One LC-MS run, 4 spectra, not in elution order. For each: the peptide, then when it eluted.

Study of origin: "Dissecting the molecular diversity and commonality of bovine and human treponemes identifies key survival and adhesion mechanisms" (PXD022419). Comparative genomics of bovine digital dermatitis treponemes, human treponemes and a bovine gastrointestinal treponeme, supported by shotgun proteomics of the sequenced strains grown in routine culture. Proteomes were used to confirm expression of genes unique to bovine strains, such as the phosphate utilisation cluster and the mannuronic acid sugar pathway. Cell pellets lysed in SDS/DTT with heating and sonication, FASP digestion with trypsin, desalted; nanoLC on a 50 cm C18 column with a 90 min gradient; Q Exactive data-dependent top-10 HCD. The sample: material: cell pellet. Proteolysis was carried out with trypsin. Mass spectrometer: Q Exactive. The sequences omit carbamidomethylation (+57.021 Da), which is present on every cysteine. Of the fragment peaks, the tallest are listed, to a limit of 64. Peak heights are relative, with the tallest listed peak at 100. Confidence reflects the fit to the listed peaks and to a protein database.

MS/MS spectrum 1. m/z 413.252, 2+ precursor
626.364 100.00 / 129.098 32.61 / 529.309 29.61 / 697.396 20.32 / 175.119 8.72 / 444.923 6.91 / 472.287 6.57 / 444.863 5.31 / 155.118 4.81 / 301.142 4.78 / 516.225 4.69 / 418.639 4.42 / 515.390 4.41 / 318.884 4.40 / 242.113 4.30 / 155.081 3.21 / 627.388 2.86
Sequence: KAPGSPIR
Probability: 0.99
Labelled peaks:
175.119 y1 +R
472.287 y4 +SPI
529.309 y5 +G
626.364 y6 +P
697.396 y7 +A
155.081 int. PG
242.113 int. PGS
Retention time: 16.5 min

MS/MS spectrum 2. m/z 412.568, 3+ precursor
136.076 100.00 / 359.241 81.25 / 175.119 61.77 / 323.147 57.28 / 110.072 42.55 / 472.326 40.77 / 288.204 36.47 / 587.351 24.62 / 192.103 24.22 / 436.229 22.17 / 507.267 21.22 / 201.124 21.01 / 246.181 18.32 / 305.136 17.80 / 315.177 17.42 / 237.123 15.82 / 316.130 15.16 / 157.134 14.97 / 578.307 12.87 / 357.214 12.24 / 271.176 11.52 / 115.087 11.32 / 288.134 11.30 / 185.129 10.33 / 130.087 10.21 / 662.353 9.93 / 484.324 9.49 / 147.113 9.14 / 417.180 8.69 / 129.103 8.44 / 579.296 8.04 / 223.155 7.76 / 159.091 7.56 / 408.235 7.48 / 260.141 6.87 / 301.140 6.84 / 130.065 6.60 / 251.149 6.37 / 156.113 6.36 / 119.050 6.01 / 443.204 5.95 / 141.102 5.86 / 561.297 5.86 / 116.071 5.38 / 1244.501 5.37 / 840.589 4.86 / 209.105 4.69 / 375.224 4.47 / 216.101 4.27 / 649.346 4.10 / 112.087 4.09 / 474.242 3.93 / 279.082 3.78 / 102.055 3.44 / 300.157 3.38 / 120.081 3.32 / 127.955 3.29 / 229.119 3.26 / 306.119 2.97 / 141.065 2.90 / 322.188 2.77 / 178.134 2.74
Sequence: NAHIAAADLALR
Probability: 0.99
Labelled peaks:
175.119 y1 +R
288.204 y2 +L
359.241 y3 +A
472.326 y4 +L
587.351 y5 +D
323.147 b3 +NAH
436.229 b4 +I
507.267 b5 +A
578.307 b6 +A
649.346 b7 +A
271.176 y2-NH3
305.136 b3-H2O
306.119 b3-NH3
408.235 a4
157.134 int. IA-CO
185.129 int. IA
201.124 int. DL-CO
209.105 int. AH
223.155 int. HI-CO
229.119 int. DL
251.149 int. HI
300.157 int. ADL
322.188 int. AHI
110.072 Imm-H
112.087 Imm-R-NH3
Retention time: 37.7 min

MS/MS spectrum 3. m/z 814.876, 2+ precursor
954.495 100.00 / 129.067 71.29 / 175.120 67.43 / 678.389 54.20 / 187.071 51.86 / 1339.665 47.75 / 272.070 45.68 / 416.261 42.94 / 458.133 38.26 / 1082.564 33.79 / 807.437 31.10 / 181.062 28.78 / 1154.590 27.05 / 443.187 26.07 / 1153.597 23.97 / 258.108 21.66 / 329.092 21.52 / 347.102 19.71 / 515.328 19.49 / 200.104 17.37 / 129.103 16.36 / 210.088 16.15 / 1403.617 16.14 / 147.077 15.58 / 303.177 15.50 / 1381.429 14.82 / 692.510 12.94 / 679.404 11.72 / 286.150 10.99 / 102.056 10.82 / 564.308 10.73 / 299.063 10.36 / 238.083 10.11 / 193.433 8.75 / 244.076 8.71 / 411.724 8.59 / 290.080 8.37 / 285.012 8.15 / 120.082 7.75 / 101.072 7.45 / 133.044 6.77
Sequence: ECGEAQFEYVLQR
Probability: 0.99
Labelled peaks:
175.120 y1 +R
303.177 y2 +Q
416.261 y3 +L
515.328 y4 +V
678.389 y5 +Y
807.437 y6 +E
954.495 y7 +F
1082.564 y8 +Q
1153.597 y9 +A
1339.665 y11 +GE
290.080 b2 +EC
347.102 b3 +G
286.150 y2-NH3
272.070 b2-H2O
329.092 b3-H2O
458.133 b4-H2O
102.056 a1
187.071 int. GE
200.104 int. AQ
258.108 int. GEA
101.072 Imm-Q
120.082 Imm-F
133.044 Imm-C(cam)
Retention time: 53.0 min

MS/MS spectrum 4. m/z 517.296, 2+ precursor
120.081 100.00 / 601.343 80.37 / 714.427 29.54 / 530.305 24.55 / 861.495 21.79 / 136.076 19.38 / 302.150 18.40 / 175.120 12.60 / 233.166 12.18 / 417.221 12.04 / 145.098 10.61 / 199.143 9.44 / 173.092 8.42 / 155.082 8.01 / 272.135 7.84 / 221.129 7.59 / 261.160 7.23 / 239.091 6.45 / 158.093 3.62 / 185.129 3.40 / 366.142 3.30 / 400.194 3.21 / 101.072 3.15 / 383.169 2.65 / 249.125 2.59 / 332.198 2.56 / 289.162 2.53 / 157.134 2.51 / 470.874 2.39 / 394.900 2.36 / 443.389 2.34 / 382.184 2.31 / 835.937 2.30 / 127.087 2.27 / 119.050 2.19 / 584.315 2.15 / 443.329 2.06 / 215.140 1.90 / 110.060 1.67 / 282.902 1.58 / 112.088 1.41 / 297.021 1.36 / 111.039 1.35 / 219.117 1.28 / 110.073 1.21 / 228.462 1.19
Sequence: ATFLALQNR
Probability: 0.99
Labelled peaks:
175.120 y1 +R
289.162 y2 +N
417.221 y3 +Q
530.305 y4 +L
601.343 y5 +A
714.427 y6 +L
861.495 y7 +F
173.092 b2 +AT
158.093 y1-NH3
272.135 y2-NH3
400.194 y3-NH3
584.315 y5-NH3
155.082 b2-H2O
302.150 b3-H2O
145.098 a2
157.134 int. LA-CO
185.129 int. LA
221.129 int. TF-CO
233.166 int. FL-CO
249.125 int. TF
261.160 int. FL
332.198 int. FLA
101.072 Imm-Q
112.088 Imm-R-NH3
120.081 Imm-F
Retention time: 43.9 min